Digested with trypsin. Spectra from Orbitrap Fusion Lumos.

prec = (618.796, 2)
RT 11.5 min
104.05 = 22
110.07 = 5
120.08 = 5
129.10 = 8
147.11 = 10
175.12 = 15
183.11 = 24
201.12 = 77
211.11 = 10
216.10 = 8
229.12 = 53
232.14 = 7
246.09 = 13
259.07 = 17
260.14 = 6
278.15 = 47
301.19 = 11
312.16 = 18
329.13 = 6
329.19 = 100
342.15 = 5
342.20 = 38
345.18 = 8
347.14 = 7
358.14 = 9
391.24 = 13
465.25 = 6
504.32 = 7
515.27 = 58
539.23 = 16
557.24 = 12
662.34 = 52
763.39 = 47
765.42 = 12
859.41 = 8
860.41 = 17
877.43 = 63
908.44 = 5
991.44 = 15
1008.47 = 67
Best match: EVMNTFWPGR (0.99)
Mods: none
Formula: C56H81N15O15S
Bonds covered: 8 of 9
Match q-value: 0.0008
Neutral mass: 1235.577 Da
Fragment matches: 104.05 imm M | 120.08 imm F | 175.12 y1 | 201.12 a2 | 211.11 b2-H2O | 216.10 internal NT | 229.12 b2 | 232.14 y2 | 246.09 internal MN | 312.16 y3-NH3 | 329.13 internal MNT-H2O | 329.19 y3 | 342.15 b3-H2O | 347.14 internal MNT | 515.27 y4 | 557.24 b5-H2O | 662.34 y5 | 763.39 y6 | 859.41 y7-H2O | 860.41 y7-NH3 | 877.43 y7 | 991.44 y8-NH3 | 1008.47 y8